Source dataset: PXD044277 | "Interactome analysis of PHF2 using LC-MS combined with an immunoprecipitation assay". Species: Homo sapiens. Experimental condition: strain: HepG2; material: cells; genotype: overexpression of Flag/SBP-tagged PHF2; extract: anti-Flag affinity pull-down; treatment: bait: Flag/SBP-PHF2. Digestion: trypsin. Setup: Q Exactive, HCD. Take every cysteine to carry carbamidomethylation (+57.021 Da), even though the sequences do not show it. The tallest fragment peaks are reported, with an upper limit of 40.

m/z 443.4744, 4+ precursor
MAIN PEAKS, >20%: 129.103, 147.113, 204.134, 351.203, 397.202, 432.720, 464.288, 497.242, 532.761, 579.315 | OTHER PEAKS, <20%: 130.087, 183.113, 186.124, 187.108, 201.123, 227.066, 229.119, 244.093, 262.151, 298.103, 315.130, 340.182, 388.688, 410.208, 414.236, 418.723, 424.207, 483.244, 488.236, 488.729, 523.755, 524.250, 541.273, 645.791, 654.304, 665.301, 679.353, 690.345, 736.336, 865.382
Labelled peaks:
y1 +K 147.113
y2 +G 204.134
y3 +F 351.203
y4 +I 464.288
y5 +D 579.315
b4 414.236
b6 +QH 679.353
b6^2+ 340.182
b7^2+ +N 397.202
b8^2+ +A 432.720
b9^2+ +E 497.242
b10^2+ +A 532.761
b12^2+ +QD 654.304
y1-H2O 129.103
y1-NH3 130.087
y2-H2O 186.124
y2-NH3 187.108
y6-NH3 690.345
b2-NH3 183.113
b7-NH3^2+ 388.688
b8-NH3^2+ 424.207
b9-H2O^2+ 488.236
b9-NH3^2+ 488.729
b10-H2O^2+ 523.755
b10-NH3^2+ 524.250
b12-NH3^2+ 645.791
int DI-CO 201.123
int DI 229.119
int DQ 244.093
int NAE 315.130
Putative IDs: {"KAVDQHNAEAQDIFGK": "secure"}
Precursor mass error: -0.7 ppm | Share of listed intensity explained: 89% | Bond coverage: 11 of 15 | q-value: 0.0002 | Neutral mass: 1769.868 Da | Residues the ladder does not order: K1-D4, Q5-H6